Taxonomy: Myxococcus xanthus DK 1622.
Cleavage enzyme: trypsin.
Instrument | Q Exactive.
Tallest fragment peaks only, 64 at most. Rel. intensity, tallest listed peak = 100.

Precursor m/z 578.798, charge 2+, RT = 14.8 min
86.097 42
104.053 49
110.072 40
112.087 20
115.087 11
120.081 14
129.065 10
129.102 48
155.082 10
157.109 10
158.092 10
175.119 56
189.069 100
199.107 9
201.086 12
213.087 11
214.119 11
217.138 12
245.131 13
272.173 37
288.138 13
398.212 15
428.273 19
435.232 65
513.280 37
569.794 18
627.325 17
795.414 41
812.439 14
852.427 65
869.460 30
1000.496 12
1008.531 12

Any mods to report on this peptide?
None to report.

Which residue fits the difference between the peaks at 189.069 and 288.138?
Spacing 99.069 -> valine (V), residue mass 99.068.

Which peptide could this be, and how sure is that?
1) MGVGPASERPR (confident, 99%)

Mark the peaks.
189.07 is b2 | 852.43 is y8-17 | 435.23 is y8(2+) | 175.12 is y1 | 104.05 is immonium M | 795.41 is y7-17 | 272.17 is y2 | 513.28 is y10(2+) | 869.46 is y8 | 112.09 is immonium R-17 | 428.27 is y3 | 569.79 is parent-18(2+) | 627.33 is y5-17 | 398.21 is y7-17(2+) | 812.44 is y7 | 288.14 is b3 | 1008.53 is y10-17 | 214.12 is internal-GVG | 155.08 is internal-GP | 157.11 is y1-18 | 158.09 is y1-17

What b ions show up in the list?
b2 and b3.

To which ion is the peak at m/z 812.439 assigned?
The signal at m/z 812.439 is annotated y7: the last 7 residues (PASERPR), charge 1+.